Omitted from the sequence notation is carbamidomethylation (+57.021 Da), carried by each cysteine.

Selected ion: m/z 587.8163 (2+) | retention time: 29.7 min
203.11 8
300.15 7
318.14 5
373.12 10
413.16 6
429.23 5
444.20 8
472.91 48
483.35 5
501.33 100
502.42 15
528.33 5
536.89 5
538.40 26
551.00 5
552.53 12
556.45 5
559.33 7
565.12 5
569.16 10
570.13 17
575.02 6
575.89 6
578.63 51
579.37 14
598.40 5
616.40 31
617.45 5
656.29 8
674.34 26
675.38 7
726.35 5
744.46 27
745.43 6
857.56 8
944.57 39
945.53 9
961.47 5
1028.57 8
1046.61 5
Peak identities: 203.11: a2; 300.15: b3-H2O; 318.14: b3; 373.12: y6 2+; 413.16: b4-H2O; 429.23: y7 2+; 472.91: y8 2+; 483.35: y4-H2O; 501.33: y4; 502.42: y4 M+1; 538.40: y9 2+; 559.33: b5; 578.63: parent-H2O 2+; 598.40: y5-H2O; 616.40: y5; 617.45: y5 M+1; 656.29: b6-H2O; 674.34: b6; 675.38: b6 M+1; 726.35: y6-H2O; 744.46: y6; 745.43: y6 M+1; 857.56: y7; 944.57: y8; 945.53: y8 M+1; 1028.57: b9
Likeliest peptide: VMSLQDPTRK (99%)
Modified residues: none
Calculated monoisotopic mass: 1173.6176 Da
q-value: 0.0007
Neutral mass: 1173.618 Da
Stretches of unproven order: P7-R9

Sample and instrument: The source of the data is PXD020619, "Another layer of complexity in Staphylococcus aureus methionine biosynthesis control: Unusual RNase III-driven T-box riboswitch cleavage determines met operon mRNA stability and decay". The sample was sourced from Staphylococcus aureus subsp. aureus str. Newman. Sample details: strain: Newman; material: cells; medium: chemically defined medium without methionine; treatment: methionine addition after methionine deprivation; dose: 10 mM methionine; time: 60 min after methionine addition; method: Orbitrap Elite, label-free. Peptides were generated by digestion with trypsin. Fragmentation: CID. Low-resolution MS/MS; allow 0.5 m/z on fragment masses.